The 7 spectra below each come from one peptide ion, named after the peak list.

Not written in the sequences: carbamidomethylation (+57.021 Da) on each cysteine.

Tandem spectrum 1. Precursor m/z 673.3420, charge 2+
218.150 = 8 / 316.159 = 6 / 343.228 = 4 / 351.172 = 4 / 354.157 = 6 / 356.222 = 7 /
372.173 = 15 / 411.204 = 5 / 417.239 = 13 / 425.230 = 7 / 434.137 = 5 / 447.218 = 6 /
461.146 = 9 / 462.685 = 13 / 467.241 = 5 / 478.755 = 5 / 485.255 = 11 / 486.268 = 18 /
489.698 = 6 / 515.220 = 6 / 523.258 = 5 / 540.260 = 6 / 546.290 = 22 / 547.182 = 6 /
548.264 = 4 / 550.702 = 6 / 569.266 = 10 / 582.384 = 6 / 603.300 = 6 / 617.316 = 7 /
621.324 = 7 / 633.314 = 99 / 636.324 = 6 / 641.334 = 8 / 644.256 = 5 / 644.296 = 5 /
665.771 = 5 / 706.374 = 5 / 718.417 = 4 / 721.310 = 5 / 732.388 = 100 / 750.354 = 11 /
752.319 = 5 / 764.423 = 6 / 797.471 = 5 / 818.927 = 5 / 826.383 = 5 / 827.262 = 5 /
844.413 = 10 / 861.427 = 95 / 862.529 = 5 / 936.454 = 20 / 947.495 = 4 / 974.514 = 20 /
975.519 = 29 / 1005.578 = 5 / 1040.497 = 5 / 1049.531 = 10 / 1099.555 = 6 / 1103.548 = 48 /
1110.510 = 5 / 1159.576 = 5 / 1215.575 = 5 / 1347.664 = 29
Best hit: EIELEVSEIER
Confidence: 99%
Identified fragments:
218.150 = 8 (none) / 316.159 = 6 (none) / 343.228 = 4 (none) / 351.172 = 4 (none) / 354.157 = 6 (b(3)-H2O) / 356.222 = 7 (none) /
372.173 = 15 (b(3)) / 411.204 = 5 (none) / 417.239 = 13 (y(3)) / 425.230 = 7 (none) / 434.137 = 5 (none) / 447.218 = 6 (none) /
461.146 = 9 (none) / 462.685 = 13 (none) / 467.241 = 5 (b(4)-H2O) / 478.755 = 5 (y(8)-H2O²⁺) / 485.255 = 11 (b(4)) / 486.268 = 18 (none) /
489.698 = 6 (none) / 515.220 = 6 (none) / 523.258 = 5 (none) / 540.260 = 6 (none) / 546.290 = 22 (y(4)) / 547.182 = 6 (none) /
548.264 = 4 (none) / 550.702 = 6 (none) / 569.266 = 10 (none) / 582.384 = 6 (none) / 603.300 = 6 (none) / 617.316 = 7 (none) /
621.324 = 7 (none) / 633.314 = 99 (y(5)) / 636.324 = 6 (none) / 641.334 = 8 (none) / 644.256 = 5 (none) / 644.296 = 5 (none) /
665.771 = 5 (none) / 706.374 = 5 (none) / 718.417 = 4 (none) / 721.310 = 5 (none) / 732.388 = 100 (y(6)) / 750.354 = 11 (none) /
752.319 = 5 (none) / 764.423 = 6 (none) / 797.471 = 5 (none) / 818.927 = 5 (none) / 826.383 = 5 (none) / 827.262 = 5 (none) /
844.413 = 10 (y(7)-NH3) / 861.427 = 95 (y(7)) / 862.529 = 5 (none) / 936.454 = 20 (none) / 947.495 = 4 (none) / 974.514 = 20 (y(8)) /
975.519 = 29 (none) / 1005.578 = 5 (none) / 1040.497 = 5 (none) / 1049.531 = 10 (none) / 1099.555 = 6 (none) / 1103.548 = 48 (y(9)) /
1110.510 = 5 (none) / 1159.576 = 5 (none) / 1215.575 = 5 (none) / 1347.664 = 29 (none)

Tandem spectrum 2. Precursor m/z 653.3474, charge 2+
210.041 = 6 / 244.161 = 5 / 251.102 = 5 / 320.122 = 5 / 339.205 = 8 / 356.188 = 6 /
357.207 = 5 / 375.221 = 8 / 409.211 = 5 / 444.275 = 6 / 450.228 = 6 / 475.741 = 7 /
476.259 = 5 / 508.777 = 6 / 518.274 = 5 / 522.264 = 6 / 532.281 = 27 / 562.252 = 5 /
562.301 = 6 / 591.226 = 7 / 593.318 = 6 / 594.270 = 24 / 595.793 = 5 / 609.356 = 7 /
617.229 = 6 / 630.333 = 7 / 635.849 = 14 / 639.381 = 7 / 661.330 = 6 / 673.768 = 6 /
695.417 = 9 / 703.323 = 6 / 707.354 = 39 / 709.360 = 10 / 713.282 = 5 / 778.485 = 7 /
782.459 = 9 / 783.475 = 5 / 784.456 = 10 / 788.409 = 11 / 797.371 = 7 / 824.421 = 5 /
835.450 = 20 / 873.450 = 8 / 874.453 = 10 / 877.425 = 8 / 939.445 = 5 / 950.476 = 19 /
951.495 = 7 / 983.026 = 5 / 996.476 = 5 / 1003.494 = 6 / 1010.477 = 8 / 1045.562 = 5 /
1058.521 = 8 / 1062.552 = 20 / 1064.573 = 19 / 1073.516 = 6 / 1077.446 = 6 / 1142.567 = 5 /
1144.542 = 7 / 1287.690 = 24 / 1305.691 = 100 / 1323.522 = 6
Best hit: ELLDKICWTK
Confidence: 99%
Identified fragments:
210.041 = 6 (none) / 244.161 = 5 (none) / 251.102 = 5 (none) / 320.122 = 5 (none) / 339.205 = 8 (none) / 356.188 = 6 (none) /
357.207 = 5 (none) / 375.221 = 8 (none) / 409.211 = 5 (none) / 444.275 = 6 (none) / 450.228 = 6 (none) / 475.741 = 7 (y(7)²⁺) /
476.259 = 5 (none) / 508.777 = 6 (none) / 518.274 = 5 (none) / 522.264 = 6 (none) / 532.281 = 27 (y(8)²⁺) / 562.252 = 5 (none) /
562.301 = 6 (none) / 591.226 = 7 (none) / 593.318 = 6 (none) / 594.270 = 24 (y(4)) / 595.793 = 5 (none) / 609.356 = 7 (none) /
617.229 = 6 (none) / 630.333 = 7 (none) / 635.849 = 14 (none) / 639.381 = 7 (none) / 661.330 = 6 (none) / 673.768 = 6 (none) /
695.417 = 9 (none) / 703.323 = 6 (none) / 707.354 = 39 (y(5)) / 709.360 = 10 (none) / 713.282 = 5 (none) / 778.485 = 7 (none) /
782.459 = 9 (none) / 783.475 = 5 (none) / 784.456 = 10 (none) / 788.409 = 11 (none) / 797.371 = 7 (none) / 824.421 = 5 (none) /
835.450 = 20 (y(6)) / 873.450 = 8 (none) / 874.453 = 10 (none) / 877.425 = 8 (none) / 939.445 = 5 (none) / 950.476 = 19 (y(7)) /
951.495 = 7 (none) / 983.026 = 5 (none) / 996.476 = 5 (none) / 1003.494 = 6 (none) / 1010.477 = 8 (none) / 1045.562 = 5 (none) /
1058.521 = 8 (none) / 1062.552 = 20 (none) / 1064.573 = 19 (none) / 1073.516 = 6 (none) / 1077.446 = 6 (none) / 1142.567 = 5 (none) /
1144.542 = 7 (none) / 1287.690 = 24 (none) / 1305.691 = 100 (prec) / 1323.522 = 6 (none)

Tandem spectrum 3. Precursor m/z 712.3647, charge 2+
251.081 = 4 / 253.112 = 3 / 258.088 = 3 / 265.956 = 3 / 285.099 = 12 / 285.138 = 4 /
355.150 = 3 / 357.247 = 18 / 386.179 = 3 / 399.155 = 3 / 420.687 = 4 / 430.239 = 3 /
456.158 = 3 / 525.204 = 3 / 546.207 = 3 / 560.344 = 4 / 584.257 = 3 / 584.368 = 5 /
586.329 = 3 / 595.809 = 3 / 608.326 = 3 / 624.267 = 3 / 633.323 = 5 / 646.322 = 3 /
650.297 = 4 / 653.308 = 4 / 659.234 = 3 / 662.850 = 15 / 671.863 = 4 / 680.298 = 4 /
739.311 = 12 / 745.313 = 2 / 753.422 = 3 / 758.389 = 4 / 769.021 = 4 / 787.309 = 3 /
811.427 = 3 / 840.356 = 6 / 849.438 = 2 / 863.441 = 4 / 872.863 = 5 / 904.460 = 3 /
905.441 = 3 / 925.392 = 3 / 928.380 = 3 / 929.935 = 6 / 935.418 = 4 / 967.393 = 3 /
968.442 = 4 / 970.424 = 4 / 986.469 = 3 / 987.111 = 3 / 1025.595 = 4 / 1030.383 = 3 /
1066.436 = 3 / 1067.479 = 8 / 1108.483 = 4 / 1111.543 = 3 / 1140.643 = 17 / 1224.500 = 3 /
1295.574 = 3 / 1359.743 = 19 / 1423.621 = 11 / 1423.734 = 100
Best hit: M(+15.99)HGGGPSVTAGVPLK
Confidence: 90%
Identified fragments:
251.081 = 4 (none) / 253.112 = 3 (none) / 258.088 = 3 (none) / 265.956 = 3 (none) / 285.099 = 12 (b(2)) / 285.138 = 4 (none) /
355.150 = 3 (none) / 357.247 = 18 (y(3)) / 386.179 = 3 (none) / 399.155 = 3 (none) / 420.687 = 4 (b(9)²⁺) / 430.239 = 3 (none) /
456.158 = 3 (b(5)) / 525.204 = 3 (none) / 546.207 = 3 (none) / 560.344 = 4 (none) / 584.257 = 3 (none) / 584.368 = 5 (y(6)) /
586.329 = 3 (none) / 595.809 = 3 (none) / 608.326 = 3 (none) / 624.267 = 3 (none) / 633.323 = 5 (none) / 646.322 = 3 (none) /
650.297 = 4 (none) / 653.308 = 4 (none) / 659.234 = 3 (none) / 662.850 = 15 (none) / 671.863 = 4 (none) / 680.298 = 4 (none) /
739.311 = 12 (b(8)) / 745.313 = 2 (none) / 753.422 = 3 (none) / 758.389 = 4 (none) / 769.021 = 4 (none) / 787.309 = 3 (none) /
811.427 = 3 (none) / 840.356 = 6 (b(9)) / 849.438 = 2 (none) / 863.441 = 4 (none) / 872.863 = 5 (none) / 904.460 = 3 (none) /
905.441 = 3 (none) / 925.392 = 3 (none) / 928.380 = 3 (none) / 929.935 = 6 (none) / 935.418 = 4 (none) / 967.393 = 3 (none) /
968.442 = 4 (b(11)) / 970.424 = 4 (none) / 986.469 = 3 (none) / 987.111 = 3 (none) / 1025.595 = 4 (y(11)) / 1030.383 = 3 (none) /
1066.436 = 3 (none) / 1067.479 = 8 (b(12)) / 1108.483 = 4 (none) / 1111.543 = 3 (none) / 1140.643 = 17 (none) / 1224.500 = 3 (none) /
1295.574 = 3 (none) / 1359.743 = 19 (none) / 1423.621 = 11 (none) / 1423.734 = 100 (none)

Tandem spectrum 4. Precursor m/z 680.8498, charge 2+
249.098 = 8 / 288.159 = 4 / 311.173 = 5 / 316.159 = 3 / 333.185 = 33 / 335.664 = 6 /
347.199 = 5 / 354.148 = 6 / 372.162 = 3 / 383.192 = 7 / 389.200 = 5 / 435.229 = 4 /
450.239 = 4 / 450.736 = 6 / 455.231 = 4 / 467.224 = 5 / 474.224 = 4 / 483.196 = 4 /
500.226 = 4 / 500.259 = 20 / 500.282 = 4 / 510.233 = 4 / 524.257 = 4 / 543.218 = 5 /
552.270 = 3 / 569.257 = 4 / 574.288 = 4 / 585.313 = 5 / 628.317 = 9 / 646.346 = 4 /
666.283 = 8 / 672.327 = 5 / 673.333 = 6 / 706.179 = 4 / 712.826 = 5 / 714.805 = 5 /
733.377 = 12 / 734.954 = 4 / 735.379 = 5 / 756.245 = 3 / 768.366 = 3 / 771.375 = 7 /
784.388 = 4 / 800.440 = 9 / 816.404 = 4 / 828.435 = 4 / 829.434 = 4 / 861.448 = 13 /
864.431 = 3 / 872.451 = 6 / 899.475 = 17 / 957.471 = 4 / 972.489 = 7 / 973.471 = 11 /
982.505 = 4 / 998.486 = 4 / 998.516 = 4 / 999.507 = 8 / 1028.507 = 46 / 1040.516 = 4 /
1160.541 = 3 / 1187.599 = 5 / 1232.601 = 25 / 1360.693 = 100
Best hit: KSFHQSLAEWK
Confidence: 99%
Identified fragments:
249.098 = 8 (none) / 288.159 = 4 (none) / 311.173 = 5 (none) / 316.159 = 3 (none) / 333.185 = 33 (none) / 335.664 = 6 (none) /
347.199 = 5 (none) / 354.148 = 6 (none) / 372.162 = 3 (none) / 383.192 = 7 (none) / 389.200 = 5 (none) / 435.229 = 4 (none) /
450.239 = 4 (b(8)²⁺) / 450.736 = 6 (none) / 455.231 = 4 (none) / 467.224 = 5 (none) / 474.224 = 4 (none) / 483.196 = 4 (none) /
500.226 = 4 (SFHQ internal) / 500.259 = 20 (b(4)) / 500.282 = 4 (none) / 510.233 = 4 (none) / 524.257 = 4 (none) / 543.218 = 5 (none) /
552.270 = 3 (none) / 569.257 = 4 (none) / 574.288 = 4 (none) / 585.313 = 5 (none) / 628.317 = 9 (b(5)) / 646.346 = 4 (y(5)) /
666.283 = 8 (none) / 672.327 = 5 (none) / 673.333 = 6 (none) / 706.179 = 4 (none) / 712.826 = 5 (none) / 714.805 = 5 (none) /
733.377 = 12 (y(6)) / 734.954 = 4 (none) / 735.379 = 5 (none) / 756.245 = 3 (none) / 768.366 = 3 (none) / 771.375 = 7 (none) /
784.388 = 4 (none) / 800.440 = 9 (a(7)) / 816.404 = 4 (none) / 828.435 = 4 (b(7)) / 829.434 = 4 (b(7)+i) / 861.448 = 13 (y(7)) /
864.431 = 3 (none) / 872.451 = 6 (none) / 899.475 = 17 (b(8)) / 957.471 = 4 (none) / 972.489 = 7 (none) / 973.471 = 11 (none) /
982.505 = 4 (none) / 998.486 = 4 (none) / 998.516 = 4 (y(8)) / 999.507 = 8 (none) / 1028.507 = 46 (b(9)) / 1040.516 = 4 (none) /
1160.541 = 3 (none) / 1187.599 = 5 (none) / 1232.601 = 25 (y(10)) / 1360.693 = 100 (prec)

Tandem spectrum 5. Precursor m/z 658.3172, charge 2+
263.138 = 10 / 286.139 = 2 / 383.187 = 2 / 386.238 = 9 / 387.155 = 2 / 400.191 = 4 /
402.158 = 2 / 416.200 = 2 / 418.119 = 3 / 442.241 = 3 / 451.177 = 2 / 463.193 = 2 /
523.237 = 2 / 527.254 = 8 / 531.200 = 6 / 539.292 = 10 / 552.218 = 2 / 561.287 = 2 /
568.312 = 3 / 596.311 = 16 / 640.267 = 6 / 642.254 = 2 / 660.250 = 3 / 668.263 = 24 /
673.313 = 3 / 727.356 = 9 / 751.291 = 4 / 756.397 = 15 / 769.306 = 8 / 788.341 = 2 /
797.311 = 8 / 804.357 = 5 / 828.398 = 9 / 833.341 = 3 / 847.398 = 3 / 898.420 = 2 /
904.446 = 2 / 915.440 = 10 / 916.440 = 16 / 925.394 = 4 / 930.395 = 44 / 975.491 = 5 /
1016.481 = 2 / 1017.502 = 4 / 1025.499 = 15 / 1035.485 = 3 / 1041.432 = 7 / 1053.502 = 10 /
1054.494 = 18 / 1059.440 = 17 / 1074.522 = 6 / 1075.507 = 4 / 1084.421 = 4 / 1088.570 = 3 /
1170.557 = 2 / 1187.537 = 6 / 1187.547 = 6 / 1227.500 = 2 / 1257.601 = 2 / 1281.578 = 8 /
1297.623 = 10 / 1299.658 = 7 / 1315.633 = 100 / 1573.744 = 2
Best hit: KKEPCCLHPF
Confidence: 99%
Identified fragments:
263.138 = 10 (y(2)) / 286.139 = 2 (none) / 383.187 = 2 (none) / 386.238 = 9 (b(3)) / 387.155 = 2 (none) / 400.191 = 4 (y(3)) /
402.158 = 2 (none) / 416.200 = 2 (none) / 418.119 = 3 (PCC internal) / 442.241 = 3 (none) / 451.177 = 2 (none) / 463.193 = 2 (none) /
523.237 = 2 (none) / 527.254 = 8 (b(8)²⁺) / 531.200 = 6 (none) / 539.292 = 10 (none) / 552.218 = 2 (none) / 561.287 = 2 (none) /
568.312 = 3 (none) / 596.311 = 16 (none) / 640.267 = 6 (none) / 642.254 = 2 (none) / 660.250 = 3 (none) / 668.263 = 24 (PCCLH internal) /
673.313 = 3 (y(5)) / 727.356 = 9 (none) / 751.291 = 4 (none) / 756.397 = 15 (none) / 769.306 = 8 (none) / 788.341 = 2 (none) /
797.311 = 8 (none) / 804.357 = 5 (none) / 828.398 = 9 (none) / 833.341 = 3 (y(6)) / 847.398 = 3 (none) / 898.420 = 2 (b(7)-H2O) /
904.446 = 2 (none) / 915.440 = 10 (none) / 916.440 = 16 (b(7)) / 925.394 = 4 (none) / 930.395 = 44 (y(7)) / 975.491 = 5 (none) /
1016.481 = 2 (none) / 1017.502 = 4 (none) / 1025.499 = 15 (a(8)) / 1035.485 = 3 (b(8)-H2O) / 1041.432 = 7 (y(8)-H2O) / 1053.502 = 10 (b(8)) /
1054.494 = 18 (none) / 1059.440 = 17 (y(8)) / 1074.522 = 6 (none) / 1075.507 = 4 (none) / 1084.421 = 4 (none) / 1088.570 = 3 (none) /
1170.557 = 2 (none) / 1187.537 = 6 (y(9)) / 1187.547 = 6 (none) / 1227.500 = 2 (none) / 1257.601 = 2 (none) / 1281.578 = 8 (none) /
1297.623 = 10 (none) / 1299.658 = 7 (none) / 1315.633 = 100 (prec) / 1573.744 = 2 (none)

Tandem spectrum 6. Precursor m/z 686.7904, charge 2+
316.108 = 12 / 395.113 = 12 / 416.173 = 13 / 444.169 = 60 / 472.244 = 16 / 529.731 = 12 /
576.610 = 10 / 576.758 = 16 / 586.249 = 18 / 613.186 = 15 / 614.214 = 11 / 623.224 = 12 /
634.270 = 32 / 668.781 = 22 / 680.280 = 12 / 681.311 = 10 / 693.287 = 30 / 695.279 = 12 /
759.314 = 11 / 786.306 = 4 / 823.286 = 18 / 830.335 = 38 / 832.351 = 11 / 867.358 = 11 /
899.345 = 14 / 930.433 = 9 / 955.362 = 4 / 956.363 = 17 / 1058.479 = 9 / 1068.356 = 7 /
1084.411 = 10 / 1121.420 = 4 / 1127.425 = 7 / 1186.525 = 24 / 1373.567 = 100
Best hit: DAQEVHCDEAAK
Confidence: 99%
Identified fragments:
316.108 = 12 (none) / 395.113 = 12 (none) / 416.173 = 13 (none) / 444.169 = 60 (b(4)) / 472.244 = 16 (none) / 529.731 = 12 (y(9)²⁺) /
576.610 = 10 (none) / 576.758 = 16 (none) / 586.249 = 18 (none) / 613.186 = 15 (none) / 614.214 = 11 (none) / 623.224 = 12 (none) /
634.270 = 32 (none) / 668.781 = 22 (none) / 680.280 = 12 (none) / 681.311 = 10 (none) / 693.287 = 30 (y(6)) / 695.279 = 12 (none) /
759.314 = 11 (none) / 786.306 = 4 (none) / 823.286 = 18 (none) / 830.335 = 38 (y(7)) / 832.351 = 11 (none) / 867.358 = 11 (none) /
899.345 = 14 (none) / 930.433 = 9 (none) / 955.362 = 4 (b(8)) / 956.363 = 17 (none) / 1058.479 = 9 (none) / 1068.356 = 7 (none) /
1084.411 = 10 (b(9)) / 1121.420 = 4 (none) / 1127.425 = 7 (none) / 1186.525 = 24 (y(10)) / 1373.567 = 100 (none)

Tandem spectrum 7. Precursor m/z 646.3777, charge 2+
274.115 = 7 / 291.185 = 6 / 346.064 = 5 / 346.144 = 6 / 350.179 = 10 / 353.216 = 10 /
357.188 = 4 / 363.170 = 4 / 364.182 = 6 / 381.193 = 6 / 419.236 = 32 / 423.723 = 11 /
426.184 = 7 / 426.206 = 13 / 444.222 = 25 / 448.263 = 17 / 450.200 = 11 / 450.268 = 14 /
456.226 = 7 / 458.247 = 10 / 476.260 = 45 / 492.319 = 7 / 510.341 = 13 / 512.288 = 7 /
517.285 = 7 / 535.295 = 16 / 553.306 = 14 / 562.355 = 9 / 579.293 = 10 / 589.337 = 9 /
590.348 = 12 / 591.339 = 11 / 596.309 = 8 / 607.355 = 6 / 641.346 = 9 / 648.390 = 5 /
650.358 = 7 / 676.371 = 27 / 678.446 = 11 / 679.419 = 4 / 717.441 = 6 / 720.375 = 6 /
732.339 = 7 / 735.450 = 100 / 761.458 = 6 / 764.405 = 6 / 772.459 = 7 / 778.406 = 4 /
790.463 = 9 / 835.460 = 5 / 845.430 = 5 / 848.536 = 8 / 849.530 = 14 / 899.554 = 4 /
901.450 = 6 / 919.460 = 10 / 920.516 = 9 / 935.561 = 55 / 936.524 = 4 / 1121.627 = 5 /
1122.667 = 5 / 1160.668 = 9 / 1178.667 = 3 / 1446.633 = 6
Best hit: LGWSIGPAHLIK
Confidence: 99%
Identified fragments:
274.115 = 7 (none) / 291.185 = 6 (none) / 346.064 = 5 (none) / 346.144 = 6 (none) / 350.179 = 10 (none) / 353.216 = 10 (none) /
357.188 = 4 (b(3)) / 363.170 = 4 (none) / 364.182 = 6 (none) / 381.193 = 6 (none) / 419.236 = 32 (PAHL internal) / 423.723 = 11 (none) /
426.184 = 7 (none) / 426.206 = 13 (b(4)-H2O) / 444.222 = 25 (b(4)) / 448.263 = 17 (none) / 450.200 = 11 (none) / 450.268 = 14 (none) /
456.226 = 7 (none) / 458.247 = 10 (none) / 476.260 = 45 (none) / 492.319 = 7 (none) / 510.341 = 13 (y(4)) / 512.288 = 7 (none) /
517.285 = 7 (none) / 535.295 = 16 (none) / 553.306 = 14 (none) / 562.355 = 9 (none) / 579.293 = 10 (none) / 589.337 = 9 (none) /
590.348 = 12 (none) / 591.339 = 11 (none) / 596.309 = 8 (b(6)-H2O) / 607.355 = 6 (none) / 641.346 = 9 (none) / 648.390 = 5 (none) /
650.358 = 7 (none) / 676.371 = 27 (none) / 678.446 = 11 (none) / 679.419 = 4 (none) / 717.441 = 6 (none) / 720.375 = 6 (none) /
732.339 = 7 (none) / 735.450 = 100 (y(7)) / 761.458 = 6 (none) / 764.405 = 6 (b(8)-H2O) / 772.459 = 7 (none) / 778.406 = 4 (none) /
790.463 = 9 (none) / 835.460 = 5 (none) / 845.430 = 5 (none) / 848.536 = 8 (y(8)) / 849.530 = 14 (none) / 899.554 = 4 (none) /
901.450 = 6 (none) / 919.460 = 10 (none) / 920.516 = 9 (none) / 935.561 = 55 (y(9)) / 936.524 = 4 (none) / 1121.627 = 5 (y(10)) /
1122.667 = 5 (none) / 1160.668 = 9 (y(11)-H2O) / 1178.667 = 3 (y(11)) / 1446.633 = 6 (none)

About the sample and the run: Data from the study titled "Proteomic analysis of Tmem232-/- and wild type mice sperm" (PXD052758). Organism: Mus musculus. The peptides result from digestion with trypsin. Measured on timsTOF Pro. Processing: isotope clusters collapsed and converted to charge 1; other peaks left as measured.